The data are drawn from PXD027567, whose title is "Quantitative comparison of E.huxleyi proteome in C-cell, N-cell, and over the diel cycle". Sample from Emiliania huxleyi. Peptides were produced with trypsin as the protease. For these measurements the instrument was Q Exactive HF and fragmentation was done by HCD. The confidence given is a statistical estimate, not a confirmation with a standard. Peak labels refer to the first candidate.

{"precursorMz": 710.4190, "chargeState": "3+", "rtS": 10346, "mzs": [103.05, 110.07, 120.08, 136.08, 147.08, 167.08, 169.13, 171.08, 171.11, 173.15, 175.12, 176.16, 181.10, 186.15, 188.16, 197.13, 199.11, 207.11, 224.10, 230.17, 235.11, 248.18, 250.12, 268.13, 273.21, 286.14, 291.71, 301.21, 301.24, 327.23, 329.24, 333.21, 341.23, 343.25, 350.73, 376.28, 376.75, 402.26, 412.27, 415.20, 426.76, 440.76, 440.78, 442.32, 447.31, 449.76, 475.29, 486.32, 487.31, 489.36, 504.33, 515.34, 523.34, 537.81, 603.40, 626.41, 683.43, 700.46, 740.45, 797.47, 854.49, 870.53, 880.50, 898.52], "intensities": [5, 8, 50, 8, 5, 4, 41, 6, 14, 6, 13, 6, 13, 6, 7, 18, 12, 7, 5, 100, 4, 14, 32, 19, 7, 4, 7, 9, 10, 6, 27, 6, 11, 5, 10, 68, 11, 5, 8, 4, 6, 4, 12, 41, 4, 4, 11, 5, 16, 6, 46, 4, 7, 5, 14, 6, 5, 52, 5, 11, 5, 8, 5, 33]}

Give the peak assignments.
120.08: imm. F, 169.13: internal VP-28, 171.11: internal TP-28, 181.10: internal TP-18, 197.13: internal VP, 199.11: internal TP, 207.11: internal SF-28, 230.17: whole tag, 235.11: internal SF, 268.13: internal PTS-18, 286.14: internal PTS, 301.24: a1, 329.24: b1, 350.73: y4^2, 376.28: y1, 442.32: b2, 486.32: y2-18, 487.31: y2-17, 504.33: y2, 603.40: y3, 626.41: b4, 683.43: b5, 700.46: y4, 740.45: b6, 797.47: b7, 870.53: a8, 880.50: b8-18, 898.52: b8

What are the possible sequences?
[TMT6plex]-VLPSGGGTPTSFVPVQK[TMT6plex] (99%)

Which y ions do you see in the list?
y1, y2, y3 and y4.

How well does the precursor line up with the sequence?
Expected m/z 710.4172; deviation +2.5 ppm.